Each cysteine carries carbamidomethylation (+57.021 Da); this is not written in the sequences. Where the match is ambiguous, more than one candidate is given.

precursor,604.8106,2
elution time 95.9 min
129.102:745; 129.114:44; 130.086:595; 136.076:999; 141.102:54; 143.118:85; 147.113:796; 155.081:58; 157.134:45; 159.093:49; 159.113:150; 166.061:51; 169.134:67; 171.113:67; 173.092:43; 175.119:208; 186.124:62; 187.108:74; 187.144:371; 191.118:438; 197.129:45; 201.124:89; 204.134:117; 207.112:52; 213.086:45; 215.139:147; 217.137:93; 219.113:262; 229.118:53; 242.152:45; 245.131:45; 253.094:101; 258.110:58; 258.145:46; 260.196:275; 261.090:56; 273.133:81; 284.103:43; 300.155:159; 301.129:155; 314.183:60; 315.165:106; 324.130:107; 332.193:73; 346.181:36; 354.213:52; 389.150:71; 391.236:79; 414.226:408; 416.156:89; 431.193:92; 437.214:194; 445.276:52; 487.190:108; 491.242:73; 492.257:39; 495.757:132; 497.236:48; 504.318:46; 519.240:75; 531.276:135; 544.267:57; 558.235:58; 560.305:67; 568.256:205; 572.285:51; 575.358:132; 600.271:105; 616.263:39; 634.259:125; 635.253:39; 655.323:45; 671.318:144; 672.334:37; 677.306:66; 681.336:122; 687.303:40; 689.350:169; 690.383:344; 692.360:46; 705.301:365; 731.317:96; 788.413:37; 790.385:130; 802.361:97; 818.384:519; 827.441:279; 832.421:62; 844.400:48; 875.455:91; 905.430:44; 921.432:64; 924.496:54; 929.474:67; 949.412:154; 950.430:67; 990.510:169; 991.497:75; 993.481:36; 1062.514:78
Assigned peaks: 147.113 [y1 +K]; 260.196 [y2 +L]; 391.236 [y3 +M]; 504.318 [y4 +L]; 575.358 [y5 +A]; 690.383 [y6 +D]; 827.441 [y7 +H]; 414.226 [y7^2+]; 990.510 [y8 +Y]; 495.757 [y8^2+]; 531.276 [y9^2+ +A]; 219.113 [b2 +FA]; 519.240 [b4 +YH]; 634.259 [b5 +D]; 705.301 [b6 +A]; 818.384 [b7 +L]; 949.412 [b8 +M]; 1062.514 [b9 +L]; 129.102 [y1-H2O]; 130.086 [y1-NH3]; 191.118 [a2]; 491.242 [a4]; 677.306 [a6]; 790.385 [a7]; 921.432 [a8]; 217.137 [int(LM-CO)]; 245.131 [int(LM)]; 253.094 [int(HD)]; 273.133 [int(YH-CO)]; 300.155 [int(DAL)]; 301.129 [int(YH)]; 324.130 [int(HDA)]; 416.156 [int(YHD)]; 431.193 [int(DALM)]; 437.214 [int(HDAL)]; 487.190 [int(AYHD)]; 136.076 [immonium Y]
Proposed peptide: FAYHDALMLK
Confidence: 0.99
Other contenders: none
Modified residues: none | Theoretical neutral mass: 1207.6060 Da | Error: +0.6 ppm | Bonds covered: 9 of 9 | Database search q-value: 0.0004 | Source protein: Alkylhydroperoxidase AhpD core:Uncharacterized peroxidase-related protein (Rmet_0758, Q1LQD2) | Position in protein: 52-61 | Neutral mass: 1207.607 Da

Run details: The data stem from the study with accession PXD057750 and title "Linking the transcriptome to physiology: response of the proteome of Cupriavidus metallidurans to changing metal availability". Sample from Cupriavidus metallidurans CH34. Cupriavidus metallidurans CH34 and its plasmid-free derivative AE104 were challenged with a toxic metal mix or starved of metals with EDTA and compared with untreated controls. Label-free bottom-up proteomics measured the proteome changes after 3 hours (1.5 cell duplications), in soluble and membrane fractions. The sample: medium: Tris-buffered mineral salt medium with sodium gluconate. Proteins were proteolysed with trypsin. Recorded with HCD fragmentation (instrument: Orbitrap Exploris 480).